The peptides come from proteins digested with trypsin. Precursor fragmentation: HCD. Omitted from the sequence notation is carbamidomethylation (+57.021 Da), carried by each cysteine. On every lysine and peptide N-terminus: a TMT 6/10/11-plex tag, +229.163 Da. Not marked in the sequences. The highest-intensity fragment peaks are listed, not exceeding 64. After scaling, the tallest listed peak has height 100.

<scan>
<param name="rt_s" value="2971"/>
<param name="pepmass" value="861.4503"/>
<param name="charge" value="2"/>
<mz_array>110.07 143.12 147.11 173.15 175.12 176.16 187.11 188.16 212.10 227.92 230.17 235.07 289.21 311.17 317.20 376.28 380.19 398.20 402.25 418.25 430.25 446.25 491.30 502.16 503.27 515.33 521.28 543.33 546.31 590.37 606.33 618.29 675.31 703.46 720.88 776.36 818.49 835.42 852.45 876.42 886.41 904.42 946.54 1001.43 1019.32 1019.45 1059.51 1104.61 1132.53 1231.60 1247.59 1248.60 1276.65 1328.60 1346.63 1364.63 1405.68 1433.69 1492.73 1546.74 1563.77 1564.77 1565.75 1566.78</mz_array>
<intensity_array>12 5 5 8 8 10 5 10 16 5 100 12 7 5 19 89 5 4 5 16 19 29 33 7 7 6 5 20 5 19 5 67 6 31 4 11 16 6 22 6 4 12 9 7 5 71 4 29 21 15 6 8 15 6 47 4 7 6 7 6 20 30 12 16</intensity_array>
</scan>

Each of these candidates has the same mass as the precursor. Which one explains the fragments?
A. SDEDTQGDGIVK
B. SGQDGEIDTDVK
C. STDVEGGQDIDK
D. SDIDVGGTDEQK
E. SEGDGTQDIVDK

SEGDGTQDIVDK (E).

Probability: 99%
Annotated peaks: 230.17 [whole tag] | 289.21 [a1] | 317.20 [b1] | 376.28 [y1] | 418.25 [a2] | 446.25 [b2] | 491.30 [y2] | 503.27 [b3] | 590.37 [y3] | 618.29 [b4] | 675.31 [b5] | 703.46 [y4] | 776.36 [b6] | 818.49 [y5] | 852.45 [precursor-H2O 2+] | 876.42 [a7] | 886.41 [b7-H2O] | 904.42 [b7] | 946.54 [y6] | 1001.43 [b8-H2O] | 1019.45 [b8] | 1104.61 [y8] | 1132.53 [b9] | 1231.60 [b10] | 1276.65 [y10] | 1328.60 [b11-H2O] | 1346.63 [b11]